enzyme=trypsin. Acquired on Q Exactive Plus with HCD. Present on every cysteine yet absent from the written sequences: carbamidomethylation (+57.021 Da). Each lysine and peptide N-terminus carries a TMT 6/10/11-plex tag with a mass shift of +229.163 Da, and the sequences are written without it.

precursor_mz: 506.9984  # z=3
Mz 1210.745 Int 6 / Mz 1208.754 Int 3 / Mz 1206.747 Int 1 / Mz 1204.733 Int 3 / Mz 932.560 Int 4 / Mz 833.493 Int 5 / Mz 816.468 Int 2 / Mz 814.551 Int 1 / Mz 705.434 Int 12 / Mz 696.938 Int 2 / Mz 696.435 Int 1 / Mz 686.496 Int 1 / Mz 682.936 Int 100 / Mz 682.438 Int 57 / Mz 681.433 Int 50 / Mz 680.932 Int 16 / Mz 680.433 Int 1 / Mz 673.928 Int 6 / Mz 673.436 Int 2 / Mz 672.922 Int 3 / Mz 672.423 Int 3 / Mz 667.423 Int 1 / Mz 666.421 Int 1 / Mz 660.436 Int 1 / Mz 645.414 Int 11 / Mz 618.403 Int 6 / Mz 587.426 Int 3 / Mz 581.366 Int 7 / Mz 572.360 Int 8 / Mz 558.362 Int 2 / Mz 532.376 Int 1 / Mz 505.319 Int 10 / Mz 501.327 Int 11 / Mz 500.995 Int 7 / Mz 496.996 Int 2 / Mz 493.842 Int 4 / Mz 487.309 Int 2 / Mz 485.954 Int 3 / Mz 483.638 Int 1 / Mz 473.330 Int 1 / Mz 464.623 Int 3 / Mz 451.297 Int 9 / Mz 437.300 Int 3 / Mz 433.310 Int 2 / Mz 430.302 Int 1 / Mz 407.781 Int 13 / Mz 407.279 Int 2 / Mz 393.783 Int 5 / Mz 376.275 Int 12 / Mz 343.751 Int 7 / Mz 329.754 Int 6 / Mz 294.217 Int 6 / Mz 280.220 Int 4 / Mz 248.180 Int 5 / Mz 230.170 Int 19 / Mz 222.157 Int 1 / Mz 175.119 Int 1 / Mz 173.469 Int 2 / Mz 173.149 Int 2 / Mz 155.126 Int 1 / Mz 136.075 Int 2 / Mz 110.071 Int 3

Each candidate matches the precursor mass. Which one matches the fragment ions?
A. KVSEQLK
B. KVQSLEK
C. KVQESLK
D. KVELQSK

The answer is B. Series b and y, matched ions: 8 for A, 14 for B, 11 for C and 8 for D.

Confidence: firm
Labelled peaks:
230.170 → cleaved tag
294.217 → b1(2+)
343.751 → b2(2+)
376.275 → y1
407.781 → b3(2+)
451.297 → b4(2+)
487.309 → y2-H2O
500.995 → precursor-H2O(3+)
501.327 → precursor-NH3(3+)
505.319 → y2
572.360 → b6(2+)
587.426 → b1
618.403 → y3
686.496 → b2
705.434 → y4
814.551 → b3
816.468 → y5-NH3
833.493 → y5
932.560 → y6